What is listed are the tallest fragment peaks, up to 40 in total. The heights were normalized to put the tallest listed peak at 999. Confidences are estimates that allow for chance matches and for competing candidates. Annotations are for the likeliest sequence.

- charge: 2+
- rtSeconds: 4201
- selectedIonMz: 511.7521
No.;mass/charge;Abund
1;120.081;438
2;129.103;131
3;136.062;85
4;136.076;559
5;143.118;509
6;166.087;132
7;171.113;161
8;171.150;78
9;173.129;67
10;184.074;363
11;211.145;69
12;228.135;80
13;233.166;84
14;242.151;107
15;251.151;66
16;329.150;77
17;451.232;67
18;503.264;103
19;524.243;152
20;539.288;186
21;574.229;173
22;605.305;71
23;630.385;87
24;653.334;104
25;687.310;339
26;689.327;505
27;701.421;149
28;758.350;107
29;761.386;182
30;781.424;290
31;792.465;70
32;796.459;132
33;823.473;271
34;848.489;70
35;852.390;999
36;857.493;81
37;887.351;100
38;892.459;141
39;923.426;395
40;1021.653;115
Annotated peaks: {"y7+": 852.390, "Imm-Y": 136.076, "a2+": 143.118, "y6+": 689.327, "Imm-F": 120.081, "y8+": 923.426, "b2+": 171.113, "y1+": 166.087, "y4+": 503.264, "internal HL": 251.151}
ID: VAYGESHLF (prob. 99%)
Monoisotopic mass: 1021.4869 Da
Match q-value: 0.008
Protein match: Collagen alpha-1(VI) chain (COL6A1, P12109)
Residues: 996-1004
Organism: Homo sapiens
Precursor neutral mass: 1021.490 Da
Order not fixed by the main ion series: G4-E5, S6-L8

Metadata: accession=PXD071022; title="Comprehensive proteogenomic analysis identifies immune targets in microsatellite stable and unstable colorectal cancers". The sample under study is from Homo sapiens. Recorded for this sample: material: primary tumor tissue (colon); clinical group: gastrointestinal stromal tumor; extract: HLA class I peptides (W6/32 immunoprecipitation). Data were acquired on peptides that had not been treated with a protease. Instrument for these spectra: Orbitrap Ascend.